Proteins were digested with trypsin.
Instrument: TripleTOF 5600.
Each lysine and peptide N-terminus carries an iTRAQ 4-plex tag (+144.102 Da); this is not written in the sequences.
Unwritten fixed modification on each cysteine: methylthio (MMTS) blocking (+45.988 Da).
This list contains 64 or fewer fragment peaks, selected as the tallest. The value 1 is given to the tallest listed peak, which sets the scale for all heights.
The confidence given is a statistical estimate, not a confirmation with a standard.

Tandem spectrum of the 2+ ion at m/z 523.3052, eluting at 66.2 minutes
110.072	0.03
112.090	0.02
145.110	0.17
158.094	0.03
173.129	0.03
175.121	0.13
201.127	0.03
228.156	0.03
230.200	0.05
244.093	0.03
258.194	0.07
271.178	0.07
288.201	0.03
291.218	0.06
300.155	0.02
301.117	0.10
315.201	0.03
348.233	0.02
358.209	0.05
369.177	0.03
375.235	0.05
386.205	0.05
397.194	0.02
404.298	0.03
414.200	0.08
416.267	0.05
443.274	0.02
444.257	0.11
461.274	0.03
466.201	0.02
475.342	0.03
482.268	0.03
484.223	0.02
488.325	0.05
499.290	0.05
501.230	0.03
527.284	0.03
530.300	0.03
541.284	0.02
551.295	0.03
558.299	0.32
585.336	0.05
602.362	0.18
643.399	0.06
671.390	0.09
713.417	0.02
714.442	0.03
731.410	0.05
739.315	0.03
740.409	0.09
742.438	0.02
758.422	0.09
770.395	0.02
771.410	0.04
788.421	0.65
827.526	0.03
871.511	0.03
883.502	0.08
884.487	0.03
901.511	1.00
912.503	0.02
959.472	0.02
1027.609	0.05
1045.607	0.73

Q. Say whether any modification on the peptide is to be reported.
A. No reportable modification.

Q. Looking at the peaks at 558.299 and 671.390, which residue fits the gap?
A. Difference 113.091, in line with leucine or isoleucine (L/I) (residue mass 113.084).

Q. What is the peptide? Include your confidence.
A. LGENISLR, 99%

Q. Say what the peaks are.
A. 145.11 cleaved tag; 158.09 y1-NH3; 175.12 y1; 230.20 a1; 244.09 int EN; 258.19 b1; 271.18 y2-NH3; 288.20 y2; 301.12 int GEN; 358.21 y3-NH3; 375.24 y3; 386.21 y7-NH3 2+; 414.20 int GENI; 416.27 a3; 444.26 b3; 488.33 y4; 541.28 b4-NH3; 558.30 b4; 585.34 y5-NH3; 602.36 y5; 671.39 b5; 731.41 y6; 740.41 b6-H2O; 758.42 b6; 771.41 y7-NH3; 788.42 y7; 871.51 b7